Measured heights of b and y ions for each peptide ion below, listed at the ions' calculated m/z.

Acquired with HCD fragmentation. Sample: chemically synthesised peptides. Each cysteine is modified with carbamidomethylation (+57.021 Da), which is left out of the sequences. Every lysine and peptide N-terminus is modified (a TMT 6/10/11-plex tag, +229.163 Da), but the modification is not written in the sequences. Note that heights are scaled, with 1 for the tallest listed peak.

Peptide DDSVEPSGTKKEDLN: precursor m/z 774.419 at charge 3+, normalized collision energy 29
345.197: 0.267 "b1"
460.224: 0.633 "b2"
547.256: 0.167 "b3"
602.869: 0.067 "y6++"
646.325: 0.233 "b4"
653.393: 0.033 "y7++"
681.903: 0.100 "y8++"
737.893: 0.100 "b10++"
773.946: 1.000 "y10++"
775.367: 0.733 "b5"
838.467: 0.100 "y11++"
847.472: 0.033 "y5"
888.001: 0.067 "y12++"
931.517: 0.233 "y13++"
989.031: 0.067 "y14++"
1038.557: 0.067 "b13++"

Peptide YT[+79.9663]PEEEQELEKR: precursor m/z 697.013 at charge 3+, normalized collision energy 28
175.119: 0.030 "y1"
266.692: 0.110 "y2++"
387.755: 0.070 "y4++"
393.234: 0.040 "b1"
516.306: 0.080 "y6++"
532.377: 0.010 "y2"
574.248: 0.170 "b2"
580.827: 0.070 "y7++"
645.349: 0.070 "y8++"
758.396: 1.000 "y10++"
929.385: 0.010 "b5"
957.961: 0.010 "b11++"
1058.428: 0.010 "b6"

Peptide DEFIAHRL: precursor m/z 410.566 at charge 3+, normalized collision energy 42
213.135: 0.130 "y3++"
248.653: 0.020 "y4++"
288.203: 0.130 "y2"
345.197: 0.790 "b1"
425.262: 0.170 "y3"
474.240: 1.000 "b2"
496.299: 0.410 "y4"
609.383: 0.040 "y5"
621.308: 0.140 "b3"

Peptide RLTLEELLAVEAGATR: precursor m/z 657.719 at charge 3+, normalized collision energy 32
175.119: 0.090 "y1"
276.167: 0.020 "y2"
300.705: 0.020 "b3++"
347.204: 0.020 "y3"
352.190: 0.030 "y7++"
357.247: 0.020 "b4++"
404.225: 0.190 "y4"
421.768: 0.190 "b5++"
444.251: 0.020 "y9++"
475.262: 0.430 "y5"
486.290: 0.660 "b6++"
542.832: 0.960 "b7++"
599.374: 0.990 "b8++"
604.305: 0.590 "y6"
634.892: 1.000 "b9++"
684.427: 0.300 "b10++"
703.373: 0.520 "y7"
748.948: 0.280 "b11++"
774.410: 0.740 "y8"
784.466: 0.080 "b12++"
812.977: 0.060 "b13++"
842.530: 0.030 "b5"
848.496: 0.030 "b14++"
887.495: 0.270 "y9"
899.020: 0.020 "b15++"
971.572: 0.130 "b6"
1000.579: 0.070 "y10"
1084.656: 0.150 "b7"
1129.621: 0.040 "y11"
1197.740: 0.050 "b8"
1258.664: 0.010 "y12"
1268.778: 0.060 "b9"